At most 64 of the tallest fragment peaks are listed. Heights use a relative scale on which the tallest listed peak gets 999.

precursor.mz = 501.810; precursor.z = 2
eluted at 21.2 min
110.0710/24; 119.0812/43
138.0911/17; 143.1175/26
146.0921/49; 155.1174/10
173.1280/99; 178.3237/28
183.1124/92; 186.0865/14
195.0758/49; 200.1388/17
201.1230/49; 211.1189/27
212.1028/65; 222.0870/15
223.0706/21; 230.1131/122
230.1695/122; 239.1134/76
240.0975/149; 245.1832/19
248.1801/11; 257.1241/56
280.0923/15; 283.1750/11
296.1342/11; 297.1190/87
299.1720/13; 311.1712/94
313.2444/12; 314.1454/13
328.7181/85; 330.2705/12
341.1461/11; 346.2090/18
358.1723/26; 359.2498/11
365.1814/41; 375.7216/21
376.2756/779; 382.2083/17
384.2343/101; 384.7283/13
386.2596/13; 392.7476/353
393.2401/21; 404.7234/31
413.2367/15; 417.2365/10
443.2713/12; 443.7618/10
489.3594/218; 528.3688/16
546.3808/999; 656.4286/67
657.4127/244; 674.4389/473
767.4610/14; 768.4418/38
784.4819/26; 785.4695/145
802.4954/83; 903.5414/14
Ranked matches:
1. VTQQGLK(tmt) 99%
Modifications: a TMT 6/10/11-plex tag on K7; Elemental formula: C41[13C]4H80N11[15N]O13; Calculated mass: 1001.6072 Da; Explained intensity: 72%; Cleavages seen: 6 of 6; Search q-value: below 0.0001; From protein: Fatty acid synthase (FASN, P49327); Residues: 1152-1158; Precursor neutral mass: 1001.605 Da; Stretches of unproven order: none
Annotated peaks:
a(2): 173.1280
b(2)-H2O: 183.1124
int(QG): 186.0865
b(2): 201.1230
int(TQ-H2O): 212.1028
int(TQ): 230.1131
cleaved tag: 230.1695
int(QQ): 257.1241
int(QGL): 299.1720
b(3)-H2O: 311.1712
int(QQG): 314.1454
int(TQQ): 358.1723
y(1)-NH3: 359.2498
y(1): 376.2756
y(5)-NH3++: 393.2401
y(6)-H2O++: 443.2713
y(6)-NH3++: 443.7618
y(2): 489.3594
y(3)-H2O: 528.3688
y(3): 546.3808
y(4)-H2O: 656.4286
y(4)-NH3: 657.4127
y(4): 674.4389
y(5)-NH3: 785.4695
y(5): 802.4954
y(6): 903.5414

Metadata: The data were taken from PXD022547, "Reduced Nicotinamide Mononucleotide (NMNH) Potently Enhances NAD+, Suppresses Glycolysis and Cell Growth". This one is from Homo sapiens. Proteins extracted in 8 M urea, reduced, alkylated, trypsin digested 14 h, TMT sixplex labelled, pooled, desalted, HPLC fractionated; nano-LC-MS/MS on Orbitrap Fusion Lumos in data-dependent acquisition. The sample: material: cultured cells. Enzymatic digestion was performed using trypsin. Fragmentation: HCD; instrument: Orbitrap Fusion Lumos.